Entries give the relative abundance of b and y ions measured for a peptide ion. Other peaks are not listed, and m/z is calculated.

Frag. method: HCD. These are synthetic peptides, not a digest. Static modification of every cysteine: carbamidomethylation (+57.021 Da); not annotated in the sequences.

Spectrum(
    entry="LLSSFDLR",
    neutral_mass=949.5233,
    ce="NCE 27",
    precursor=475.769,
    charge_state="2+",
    peaks=[(175.1190, 1.68, "y1"), (227.1754, 20.96, "b2"), (275.6528, 0.36, "y4^2"), (288.2030, 18.79, "y2"), (314.2074, 2.08, "b3"), (319.1689, 0.20, "y5^2"), (362.6848, 0.54, "y6^2"), (401.2395, 0.27, "b4"), (403.2299, 2.30, "y3"), (419.2269, 0.65, "y7^2"), (550.2984, 4.57, "y4"), (637.3304, 9.97, "y5"), (724.3624, 100.00, "y6"), (837.4465, 11.75, "y7")]
)

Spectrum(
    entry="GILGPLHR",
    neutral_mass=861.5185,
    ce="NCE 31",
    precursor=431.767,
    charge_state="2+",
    peaks=[(171.1128, 34.89, "b2"), (175.1190, 17.94, "y1"), (261.6610, 27.44, "y4^2"), (284.1969, 11.36, "b3"), (290.1717, 31.05, "y5^2"), (312.1779, 7.34, "y2"), (341.2183, 2.83, "b4"), (346.7137, 34.42, "y6^2"), (425.2619, 6.10, "y3"), (522.3147, 40.21, "y4"), (579.3362, 100.00, "y5"), (692.4202, 69.29, "y6")]
)

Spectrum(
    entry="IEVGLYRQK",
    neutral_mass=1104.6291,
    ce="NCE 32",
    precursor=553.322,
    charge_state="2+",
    peaks=[(147.1128, 5.82, "y1"), (243.1339, 100.00, "b2"), (275.1714, 1.68, "y2"), (342.2024, 4.65, "b3"), (354.2136, 3.72, "y5^2"), (382.7243, 14.05, "y6^2"), (399.2238, 4.98, "b4"), (431.2725, 7.12, "y3"), (432.2585, 55.27, "y7^2"), (496.7798, 22.53, "y8^2"), (512.3079, 1.11, "b5"), (594.3358, 24.65, "y4"), (707.4199, 12.88, "y5"), (764.4413, 87.65, "y6"), (831.4723, 2.71, "b7"), (863.5098, 98.54, "y7"), (959.5309, 1.65, "b8"), (992.5524, 28.81, "y8")]
)

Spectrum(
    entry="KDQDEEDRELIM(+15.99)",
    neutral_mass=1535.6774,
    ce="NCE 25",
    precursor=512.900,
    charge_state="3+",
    peaks=[(166.0532, 53.17, "y1"), (244.1292, 0.78, "b2"), (279.1373, 7.26, "y2"), (372.1878, 0.44, "b3"), (392.2214, 0.41, "y3"), (487.2147, 2.09, "b4"), (508.7176, 1.18, "b8^2"), (573.2389, 6.52, "b9^2"), (629.7809, 48.61, "b10^2"), (686.3230, 100.00, "b11^2"), (745.2999, 0.79, "b6"), (792.3920, 1.07, "y6"), (860.3268, 0.28, "b7"), (921.4346, 0.53, "y7"), (1145.4706, 0.19, "b9"), (1258.5546, 1.01, "b10")]
)

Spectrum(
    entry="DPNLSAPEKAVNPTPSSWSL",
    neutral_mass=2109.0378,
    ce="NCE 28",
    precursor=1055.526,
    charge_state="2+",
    peaks=[(213.0870, 6.16, "b2"), (219.1339, 4.56, "y2"), (327.1299, 33.01, "b3"), (405.2133, 8.61, "y3"), (440.2140, 37.60, "b4"), (492.2453, 2.01, "y4"), (527.2460, 22.07, "b5"), (579.2773, 1.00, "y5"), (598.2831, 22.40, "b6"), (618.8146, 1.09, "b12^2"), (667.3409, 2.02, "b13^2"), (676.3301, 100.00, "y6"), (717.8648, 7.36, "b14^2"), (756.8883, 2.85, "y14^2"), (766.3912, 1.09, "b15^2"), (777.3777, 5.93, "y7"), (792.4069, 1.48, "y15^2"), (809.9072, 1.74, "b16^2"), (824.3785, 1.98, "b8"), (835.9229, 2.49, "y16^2"), (853.4232, 2.17, "b17^2"), (874.4305, 35.91, "y8"), (946.4629, 2.32, "b18^2"), (952.4734, 2.95, "b9"), (988.4734, 20.41, "y9"), (989.9789, 2.27, "b19^2"), (998.0128, 2.35, "y19^2"), (1023.5106, 8.90, "b10"), (1087.5419, 1.39, "y10"), (1122.5790, 25.90, "b11"), (1158.5790, 0.88, "y11"), (1236.6219, 26.00, "b12"), (1286.6740, 1.37, "y12"), (1333.6747, 1.12, "b13"), (1434.7223, 14.66, "b14"), (1512.7693, 9.05, "y14"), (1583.8064, 1.43, "y15")]
)

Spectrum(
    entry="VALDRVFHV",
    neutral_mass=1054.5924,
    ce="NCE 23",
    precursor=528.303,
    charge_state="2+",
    peaks=[(118.0863, 9.95, "y1"), (171.1128, 10.03, "b2"), (255.1452, 27.98, "y2"), (443.2507, 14.53, "y7^2"), (469.7640, 100.00, "b8^2"), (478.7693, 53.96, "y8^2"), (654.3933, 5.19, "b6"), (657.3831, 7.82, "y5"), (801.4617, 46.73, "b7"), (885.4941, 23.58, "y7"), (938.5207, 8.08, "b8"), (956.5312, 8.12, "y8")]
)